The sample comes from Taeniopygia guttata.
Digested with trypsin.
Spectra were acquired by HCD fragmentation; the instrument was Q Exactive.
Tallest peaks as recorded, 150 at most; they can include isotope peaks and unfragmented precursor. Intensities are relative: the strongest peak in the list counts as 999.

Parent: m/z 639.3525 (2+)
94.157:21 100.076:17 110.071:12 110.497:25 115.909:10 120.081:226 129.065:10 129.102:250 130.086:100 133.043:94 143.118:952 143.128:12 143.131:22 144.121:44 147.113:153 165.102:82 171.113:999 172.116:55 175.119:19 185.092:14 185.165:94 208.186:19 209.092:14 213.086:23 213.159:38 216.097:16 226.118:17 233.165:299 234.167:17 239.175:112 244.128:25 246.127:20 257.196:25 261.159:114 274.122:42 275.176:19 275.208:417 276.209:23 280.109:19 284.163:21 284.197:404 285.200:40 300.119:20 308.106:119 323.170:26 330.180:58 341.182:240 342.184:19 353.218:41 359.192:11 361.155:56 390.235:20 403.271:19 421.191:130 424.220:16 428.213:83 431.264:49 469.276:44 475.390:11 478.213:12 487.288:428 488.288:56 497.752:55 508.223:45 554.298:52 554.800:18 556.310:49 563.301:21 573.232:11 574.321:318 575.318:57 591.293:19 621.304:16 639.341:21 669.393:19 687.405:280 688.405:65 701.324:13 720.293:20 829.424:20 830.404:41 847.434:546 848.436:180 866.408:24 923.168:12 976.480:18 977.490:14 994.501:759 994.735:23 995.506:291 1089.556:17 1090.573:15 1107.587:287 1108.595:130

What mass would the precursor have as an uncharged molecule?
From (m/z − 1.00728) × 2 we get 1276.690 Da.

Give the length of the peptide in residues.
11 residues in total.

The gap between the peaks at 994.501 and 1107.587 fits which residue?
The step is 113.086; leucine or isoleucine (L/I) has residue mass 113.084 and matches it.

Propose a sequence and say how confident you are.
AVIFC(cam)LSPDKK
Conf.: confident

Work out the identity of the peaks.
147.113: y_1+, 275.208: y_2+, 390.235: y_3+, 487.288: y_4+, 574.321: y_5+, 687.405: y_6+, 847.434: y_7+, 424.220: y_7++, 994.501: y_8+, 497.752: y_8++, 1107.587: y_9+, 554.298: y_9++, 171.113: b_2+, 284.197: b_3+, 431.264: b_4+, 591.293: b_5+, 129.102: y_1-H2O+, 130.086: y_1-NH3+, 257.196: y_2-H2O+, 469.276: y_4-H2O+, 556.310: y_5-H2O+, 669.393: y_6-H2O+, 829.424: y_7-H2O+, 830.404: y_7-NH3+, 143.118: a_2+, 403.271: a_4+, 563.301: a_5+, 185.092: internal SP, 185.165: internal VI-CO, 213.086: internal PD, 213.159: internal VI, 233.165: internal IF-CO, 244.128: internal DK, 246.127: internal C(cam)L-CO, 261.159: internal IF, 274.122: internal C(cam)L, 280.109: internal FC(cam)-CO, 300.119: internal SPD, 308.106: internal FC(cam), 341.182: internal PDK, 361.155: internal C(cam)LS, 421.191: internal IFC(cam), 428.213: internal SPDK, 508.223: internal FC(cam)LS, 120.081: immonium F, 133.043: immonium C(cam), 144.121: a_2+ 13C, 172.116: b_2+ 13C, 234.167: internal IF-CO 13C, 276.209: y_2+ 13C, 285.200: b_3+ 13C, 342.184: internal PDK 13C, 488.288: y_4+ 13C, 554.800: y_9++ 13C, 688.405: y_6+ 13C, 848.436: y_7+ 13C, 995.506: y_8+ 13C, 1108.595: y_9+ 13C

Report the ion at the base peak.
At m/z 171.113 the ion is b_2+, which denotes the first 2 residues (AV), charge 1+.

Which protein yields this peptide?
Destrin, actin depolymerizing factor (DSTN, B5G1W5), residues 35 to 45.

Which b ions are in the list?
b2, b3, b4 and b5.

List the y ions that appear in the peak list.
y1, y2, y3, y4, y5, y6, y7, y8 and y9.